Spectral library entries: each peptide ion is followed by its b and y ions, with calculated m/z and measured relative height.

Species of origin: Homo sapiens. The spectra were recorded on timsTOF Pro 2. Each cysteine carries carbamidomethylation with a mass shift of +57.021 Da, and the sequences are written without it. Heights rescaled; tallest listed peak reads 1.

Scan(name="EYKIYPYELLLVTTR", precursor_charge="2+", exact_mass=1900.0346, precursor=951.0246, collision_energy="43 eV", peakList=[
    (421.208, 0.38, "b3"),
    (534.292, 1.00, "b4"),
    (815.535, 0.20, "y7"),
    (944.578, 0.17, "y8"),
    (1204.694, 0.37, "y10"),
    (1367.757, 0.22, "y11"),
    (1480.841, 0.22, "y12")
])

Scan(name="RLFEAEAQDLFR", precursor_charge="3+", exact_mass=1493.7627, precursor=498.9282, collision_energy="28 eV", peakList=[
    (322.187, 0.35, "y2"),
    (417.261, 0.72, "b3"),
    (435.271, 0.34, "y3"),
    (546.303, 0.50, "b4"),
    (550.298, 0.78, "y4"),
    (617.341, 0.16, "b5"),
    (678.357, 1.00, "y5"),
    (746.383, 0.63, "b6")
])

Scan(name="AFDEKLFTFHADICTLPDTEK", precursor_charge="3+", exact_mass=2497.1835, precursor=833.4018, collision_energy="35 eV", peakList=[
    (276.155, 0.27, "y2"),
    (334.140, 0.37, "b3"),
    (377.203, 0.78, "y3"),
    (463.182, 0.38, "b4"),
    (482.226, 0.17, "y8(2+)"),
    (492.230, 0.23, "y4"),
    (538.768, 0.64, "y9(2+)"),
    (589.283, 0.54, "y5"),
    (591.277, 0.42, "b5"),
    (618.806, 1.00, "b10(2+)"),
    (654.325, 0.88, "b11(2+)"),
    (700.330, 0.40, "y12(2+)"),
    (702.367, 0.46, "y6"),
    (704.361, 0.32, "b6"),
    (711.838, 0.64, "b12(2+)"),
    (768.380, 0.33, "b13(2+)"),
    (773.864, 0.16, "y13(2+)"),
    (803.415, 0.41, "y7"),
    (824.388, 0.37, "y14(2+)"),
    (848.395, 0.28, "b14(2+)"),
    (851.430, 0.37, "b7"),
    (897.922, 0.46, "y15(2+)"),
    (898.919, 0.42, "b15(2+)"),
    (952.477, 0.17, "b8"),
    (954.464, 0.40, "y16(2+)"),
    (955.461, 0.55, "b16(2+)"),
    (963.445, 0.30, "y8"),
    (1018.512, 0.47, "y17(2+)"),
    (1061.501, 0.45, "b18(2+)"),
    (1076.529, 0.82, "y9"),
    (1083.033, 0.09, "y18(2+)"),
    (1099.546, 0.12, "b9"),
    (1112.025, 0.16, "b19(2+)"),
    (1140.546, 0.38, "y19(2+)"),
    (1176.546, 0.10, "b20(2+)"),
    (1191.556, 0.08, "y10"),
    (1214.080, 0.18, "y20(2+)"),
    (1236.605, 0.14, "b10"),
    (1262.593, 0.47, "y11"),
    (1399.652, 0.45, "y12"),
    (1647.768, 0.15, "y14")
])

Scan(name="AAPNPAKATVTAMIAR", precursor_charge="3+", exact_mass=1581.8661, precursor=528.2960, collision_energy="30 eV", peakList=[
    (359.240, 0.21, "y3"),
    (490.281, 0.43, "y4"),
    (522.267, 0.52, "b6"),
    (531.310, 0.37, "y10(2+)"),
    (561.318, 0.56, "y5"),
    (566.829, 0.27, "y11(2+)"),
    (615.355, 0.56, "y12(2+)"),
    (662.365, 0.67, "y6"),
    (756.422, 0.34, "y15(2+)"),
    (761.434, 0.48, "y7"),
    (822.447, 0.28, "b9"),
    (862.482, 1.00, "y8"),
    (933.519, 0.35, "y9"),
    (1061.614, 0.42, "y10")
])

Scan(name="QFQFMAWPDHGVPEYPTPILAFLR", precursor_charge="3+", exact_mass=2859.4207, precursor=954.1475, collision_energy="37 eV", peakList=[
    (276.134, 0.96, "b2"),
    (404.193, 0.29, "b3"),
    (514.319, 0.14, "y9(2+)"),
    (551.261, 0.69, "b4"),
    (595.850, 0.69, "y10(2+)"),
    (619.393, 0.15, "y5"),
    (682.302, 0.35, "b5"),
    (708.898, 0.67, "y12(2+)"),
    (732.477, 0.28, "y6"),
    (753.339, 0.51, "b6"),
    (829.529, 0.38, "y7"),
    (930.577, 0.46, "y8"),
    (961.512, 0.50, "y17(2+)"),
    (1027.630, 0.39, "y9"),
    (1054.552, 1.00, "y18(2+)"),
    (1090.070, 0.74, "y19(2+)"),
    (1121.525, 0.33, "b19(2+)"),
    (1155.591, 0.78, "y20(2+)"),
    (1178.067, 0.71, "b20(2+)"),
    (1229.125, 0.61, "y21(2+)"),
    (1293.154, 0.72, "y22(2+)"),
    (1366.688, 0.36, "y23(2+)"),
    (1416.789, 0.39, "y12"),
    (1444.647, 0.40, "b12")
])

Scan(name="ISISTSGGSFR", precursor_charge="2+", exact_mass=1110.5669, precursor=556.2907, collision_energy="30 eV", peakList=[
    (466.241, 0.27, "y4"),
    (523.262, 0.27, "y5"),
    (610.294, 0.72, "y6"),
    (711.342, 0.76, "y7"),
    (798.374, 1.00, "y8"),
    (911.458, 0.59, "y9"),
    (998.490, 0.61, "y10")
])

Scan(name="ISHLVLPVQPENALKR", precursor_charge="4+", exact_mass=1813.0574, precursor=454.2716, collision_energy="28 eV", peakList=[
    (303.214, 0.31, "y2"),
    (332.213, 0.52, "b6(2+)"),
    (380.739, 0.68, "b7(2+)"),
    (416.298, 1.00, "y3"),
    (430.274, 0.40, "b8(2+)"),
    (487.335, 0.62, "y4"),
    (550.335, 0.65, "b5"),
    (601.378, 0.37, "y5"),
    (730.421, 0.17, "y6"),
    (760.472, 1.00, "b7"),
    (827.473, 0.43, "y7"),
    (859.540, 0.15, "b8")
])

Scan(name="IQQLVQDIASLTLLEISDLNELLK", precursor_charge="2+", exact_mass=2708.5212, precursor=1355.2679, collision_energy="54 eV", peakList=[
    (370.208, 1.00, "b3"),
    (373.281, 0.16, "y3"),
    (483.293, 0.19, "b4"),
    (582.361, 0.61, "b5"),
    (825.446, 0.69, "b7"),
    (931.509, 0.42, "y8"),
    (1173.636, 0.78, "y10"),
    (1209.684, 0.54, "b11"),
    (1286.720, 0.30, "y11"),
    (1310.731, 0.15, "b12")
])

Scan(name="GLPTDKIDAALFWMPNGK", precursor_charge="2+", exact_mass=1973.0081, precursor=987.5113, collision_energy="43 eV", peakList=[
    (369.213, 0.25, "b4"),
    (415.230, 0.71, "y4"),
    (484.240, 0.84, "b5"),
    (546.270, 1.00, "y5"),
    (612.335, 0.36, "b6"),
    (725.419, 0.12, "b7"),
    (732.350, 0.14, "y6"),
    (879.418, 0.27, "y7"),
    (911.483, 0.27, "b9"),
    (1063.539, 0.69, "y9"),
    (1095.604, 0.55, "b11"),
    (1249.603, 0.27, "y11"),
    (1428.752, 0.24, "b13"),
    (1490.782, 0.16, "y13"),
    (1559.793, 0.12, "b14")
])

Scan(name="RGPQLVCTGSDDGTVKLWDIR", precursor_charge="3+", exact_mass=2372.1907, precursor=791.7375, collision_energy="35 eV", peakList=[
    (288.203, 1.00, "y2"),
    (403.230, 0.09, "y3"),
    (415.748, 0.60, "y6(2+)"),
    (439.241, 0.28, "b4"),
    (485.250, 0.09, "b9(2+)"),
    (544.317, 0.18, "y9(2+)"),
    (552.325, 0.21, "b5"),
    (586.280, 0.10, "b11(2+)"),
    (589.309, 0.26, "y4"),
    (601.830, 0.43, "y10(2+)"),
    (651.394, 0.72, "b6"),
    (672.304, 0.20, "b13(2+)"),
    (702.393, 0.45, "y5"),
    (702.859, 0.58, "y12(2+)"),
    (722.828, 0.09, "b14(2+)"),
    (811.424, 0.10, "b7"),
    (830.488, 0.38, "y6"),
    (836.410, 0.24, "b16(2+)"),
    (892.952, 0.41, "b17(2+)"),
    (911.444, 0.09, "y16(2+)"),
    (985.991, 0.22, "b18(2+)"),
    (1030.604, 0.09, "y8"),
    (1043.505, 0.62, "b19(2+)"),
    (1087.626, 0.47, "y9"),
    (1171.552, 0.17, "b11"),
    (1202.653, 0.21, "y10"),
    (1286.579, 0.21, "b12"),
    (1444.649, 0.17, "b14")
])